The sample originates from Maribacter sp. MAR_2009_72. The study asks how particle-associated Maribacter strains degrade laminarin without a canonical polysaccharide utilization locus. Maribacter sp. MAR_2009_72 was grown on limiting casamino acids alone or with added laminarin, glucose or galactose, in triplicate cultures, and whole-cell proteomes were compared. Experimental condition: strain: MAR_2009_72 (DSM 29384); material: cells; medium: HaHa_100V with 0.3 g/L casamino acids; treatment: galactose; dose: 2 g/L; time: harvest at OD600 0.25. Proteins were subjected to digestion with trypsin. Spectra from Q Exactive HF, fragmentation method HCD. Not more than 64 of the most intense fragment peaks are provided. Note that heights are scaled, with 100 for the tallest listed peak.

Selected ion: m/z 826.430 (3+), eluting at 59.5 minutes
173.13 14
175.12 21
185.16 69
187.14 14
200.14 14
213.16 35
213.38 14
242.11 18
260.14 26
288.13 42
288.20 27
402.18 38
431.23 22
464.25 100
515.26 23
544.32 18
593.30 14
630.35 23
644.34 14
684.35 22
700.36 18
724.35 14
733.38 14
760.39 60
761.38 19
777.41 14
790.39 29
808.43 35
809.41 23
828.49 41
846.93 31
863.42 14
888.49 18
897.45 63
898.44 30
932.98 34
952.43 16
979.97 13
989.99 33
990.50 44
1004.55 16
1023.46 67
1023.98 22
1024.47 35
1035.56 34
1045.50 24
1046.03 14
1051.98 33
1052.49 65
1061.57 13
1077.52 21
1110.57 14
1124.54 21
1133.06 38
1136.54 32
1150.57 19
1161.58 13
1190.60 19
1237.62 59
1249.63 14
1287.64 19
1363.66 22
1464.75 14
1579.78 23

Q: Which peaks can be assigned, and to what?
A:
175.12  y1 +R
431.23  y4 +ANA
544.32  y5 +I
760.39  y7 +SE
888.49  y8 +K
1035.56  y9 +F
1150.57  y10 +D
1237.62  y11 +S
1464.75  y13 +NI
1579.78  y14 +D
790.39  y14^2+
846.93  y15^2+ +L
897.45  y16^2+ +T
932.98  y17^2+ +A
989.99  y18^2+ +N
1133.06  y21^2+ +GTQ
213.16  b2 +VL
724.35  y13-NH3^2+
1045.50  y19-NH3^2+
1124.54  y21-NH3^2+
185.16  a2
990.50  y18^2+ M+1

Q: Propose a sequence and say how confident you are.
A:
1. VLGTQNATLDNISDFKSEIANAR (high)

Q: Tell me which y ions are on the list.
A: y1, y4, y5, y7, y8, y9, y10, y11, y13, y14, y15, y16, y17, y18 and y21.

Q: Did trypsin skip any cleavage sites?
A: Total missed: 1 (after K16).

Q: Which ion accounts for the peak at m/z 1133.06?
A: The peak at m/z 1133.06 comes from y21^2+, that is, the last 21 residues (GTQNATLDNISDFKSEIANAR), charge 2+.